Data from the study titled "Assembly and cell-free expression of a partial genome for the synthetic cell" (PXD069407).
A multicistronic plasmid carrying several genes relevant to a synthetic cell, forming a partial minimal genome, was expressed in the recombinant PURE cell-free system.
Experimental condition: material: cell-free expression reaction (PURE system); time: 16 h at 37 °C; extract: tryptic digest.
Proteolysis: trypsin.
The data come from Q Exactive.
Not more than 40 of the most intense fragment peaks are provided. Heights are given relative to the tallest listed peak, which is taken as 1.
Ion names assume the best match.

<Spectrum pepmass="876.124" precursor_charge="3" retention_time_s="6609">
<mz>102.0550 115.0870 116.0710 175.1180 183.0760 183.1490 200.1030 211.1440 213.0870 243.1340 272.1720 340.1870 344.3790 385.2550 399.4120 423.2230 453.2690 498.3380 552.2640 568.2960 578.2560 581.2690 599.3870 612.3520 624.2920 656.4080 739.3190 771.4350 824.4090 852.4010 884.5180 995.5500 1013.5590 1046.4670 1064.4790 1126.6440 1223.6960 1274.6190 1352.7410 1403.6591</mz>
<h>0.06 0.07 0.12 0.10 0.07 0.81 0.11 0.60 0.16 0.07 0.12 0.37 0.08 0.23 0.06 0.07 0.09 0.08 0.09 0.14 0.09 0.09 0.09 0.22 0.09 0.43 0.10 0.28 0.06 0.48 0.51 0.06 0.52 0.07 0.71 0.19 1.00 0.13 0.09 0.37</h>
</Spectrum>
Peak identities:
175.1180: y1+ +R
272.1720: y2+ +P
385.2550: y3+ +L
498.3380: y4+ +L
599.3870: y5+ +T
656.4080: y6+ +G
771.4350: y7+ +D
884.5180: y8+ +I
1013.5590: y9+ +E
1126.6440: y10+ +L
1223.6960: y11+ +P
612.3520: y11++
1352.7410: y12+ +E
200.1030: b2+ +AQ
624.2920: b6+
739.3190: b7+ +D
852.4010: b8+ +L
1064.4790: b10+ +PD
581.2690: b11++ +P
1274.6190: b12+ +L
1403.6591: b13+ +E
995.5500: y9-H2O+
183.0760: b2-NH3+
1046.4670: b10-H2O+
824.4090: a8+
183.1490: internal LP-CO
211.1440: internal LP
213.0870: internal PD
243.1340: internal LE
340.1870: internal PLE
423.2230: internal LPDP
453.2690: internal LEPL
552.2640: internal PDPLE
568.2960: internal PLEID
102.0550: immonium E
Candidate: AQCLAHDLPDPLEPLEIDGTLLPR
Probability correct: 0.99
Elemental formula: C116H188N30O37S | Share of listed intensity explained: 95% | Cleavages seen: 18 of 23 | Precursor neutral mass: 2625.350 Da